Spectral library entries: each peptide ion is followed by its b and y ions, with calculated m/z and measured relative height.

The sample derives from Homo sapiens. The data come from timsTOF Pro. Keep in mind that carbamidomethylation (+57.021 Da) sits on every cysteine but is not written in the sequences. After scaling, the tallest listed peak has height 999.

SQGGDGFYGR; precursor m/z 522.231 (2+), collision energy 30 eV
216.098 : 501 [b2]
273.119 : 308 [b3]
395.204 : 411 [y3]
542.272 : 253 [y4]
599.294 : 533 [y5]
714.321 : 174 [y6]
771.342 : 999 [y7]
828.363 : 908 [y8]

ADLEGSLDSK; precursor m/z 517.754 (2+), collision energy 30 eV
234.145 : 696 [y2]
349.172 : 738 [y3]
462.256 : 351 [y4]
549.288 : 494 [y5]
606.309 : 999 [y6]
735.352 : 922 [y7]
848.436 : 523 [y8]
963.463 : 392 [y9]

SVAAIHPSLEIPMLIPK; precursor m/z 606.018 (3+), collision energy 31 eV
258.145 : 368 [b3]
470.334 : 687 [y4]
619.365 : 666 [y11^2]
698.427 : 270 [y6]
815.473 : 999 [y15^2]
940.554 : 333 [y8]
1005.536 : 395 [b10]
1118.620 : 194 [b11]
1140.670 : 597 [y10]

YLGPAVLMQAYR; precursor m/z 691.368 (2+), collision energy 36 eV
334.176 : 142 [b3]
409.219 : 127 [y3]
431.229 : 70 [b4]
502.266 : 123 [b5]
537.278 : 173 [y4]
601.334 : 155 [b6]
668.318 : 142 [y5]
714.419 : 80 [b7]
781.403 : 999 [y6]
845.459 : 145 [b8]
880.471 : 516 [y7]
951.508 : 151 [y8]
1048.561 : 232 [y9]
1105.582 : 567 [y10]
1218.666 : 114 [y11]

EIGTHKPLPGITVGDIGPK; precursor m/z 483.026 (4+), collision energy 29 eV
244.166 : 606 [y2]
301.187 : 537 [y3]
414.271 : 722 [y4]
527.301 : 416 [y11^2]
572.330 : 439 [b11^2]
586.320 : 999 [y6]
666.357 : 519 [b6]
685.388 : 300 [y7]
763.410 : 537 [b7]
786.436 : 445 [y8]
876.494 : 341 [b8]

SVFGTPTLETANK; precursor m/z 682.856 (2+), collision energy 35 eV
334.176 : 638 [b3]
433.241 : 999 [y4]
562.283 : 697 [y5]
776.415 : 772 [y7]
873.468 : 638 [y8]
974.515 : 420 [y9]
1031.537 : 688 [y10]
1033.520 : 714 [b10]
1178.605 : 764 [y11]

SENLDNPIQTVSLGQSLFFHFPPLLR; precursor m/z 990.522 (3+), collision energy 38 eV
331.125 : 999 [b3]
559.236 : 368 [b5]
595.393 : 308 [y5]
673.279 : 706 [b6]
742.461 : 188 [y6]
779.930 : 766 [y13^2]
879.520 : 541 [y7]
929.522 : 556 [y16^2]
1044.075 : 518 [y18^2]
1149.144 : 541 [y20^2]

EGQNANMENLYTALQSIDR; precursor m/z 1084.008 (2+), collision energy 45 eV
429.173 : 999 [b4]
490.262 : 645 [y4]
500.210 : 561 [b5]
618.321 : 676 [y5]
731.405 : 492 [y6]
745.293 : 630 [b7]
802.442 : 492 [y7]
874.336 : 169 [b8]
903.489 : 484 [y8]
1066.553 : 546 [y9]
1101.463 : 307 [b10]
1179.637 : 161 [y10]
1293.680 : 330 [y11]
1553.763 : 392 [y13]

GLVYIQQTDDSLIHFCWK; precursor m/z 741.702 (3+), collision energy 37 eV
711.330 : 908 [y11^2]
775.359 : 294 [y12^2]
777.350 : 934 [y5]
792.407 : 235 [b14^2]
802.446 : 405 [b7]
890.434 : 999 [y6]
895.930 : 59 [y14^2]
977.462 : 313 [y15^2]
1003.518 : 588 [y7]
1133.547 : 124 [b10]
1220.579 : 431 [b11]